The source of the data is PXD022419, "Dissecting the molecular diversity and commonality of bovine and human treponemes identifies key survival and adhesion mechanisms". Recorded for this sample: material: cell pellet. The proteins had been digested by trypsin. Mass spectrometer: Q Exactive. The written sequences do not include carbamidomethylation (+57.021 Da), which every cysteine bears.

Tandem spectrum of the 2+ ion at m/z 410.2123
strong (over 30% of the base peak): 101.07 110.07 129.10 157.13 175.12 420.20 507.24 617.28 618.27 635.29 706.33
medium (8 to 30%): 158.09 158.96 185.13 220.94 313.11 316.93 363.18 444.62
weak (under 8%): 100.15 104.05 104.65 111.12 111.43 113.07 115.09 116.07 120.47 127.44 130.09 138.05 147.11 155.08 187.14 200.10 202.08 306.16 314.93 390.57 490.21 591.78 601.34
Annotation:
- y1 +R, 175.12
- y2 +M, 306.16
- y3 +G, 363.18
- y4 +G, 420.20
- y5 +S, 507.24
- y6 +Q, 635.29
- y7 +A, 706.33
- b2 +IA, 185.13
- y1-NH3, 158.09
- y5-NH3, 490.21
- y6-H2O, 617.28
- y6-NH3, 618.27
- a2, 157.13
- AQ internal, 200.10
- SGG internal, 202.08
- immonium Q, 101.07
- immonium M, 104.05
Candidate: IAQSGGMR - firm
Formula: C32H58N12O11S
Monoisotopic mass: 818.4069 Da
Error: +3.9 ppm
Bonds covered: 7 of 7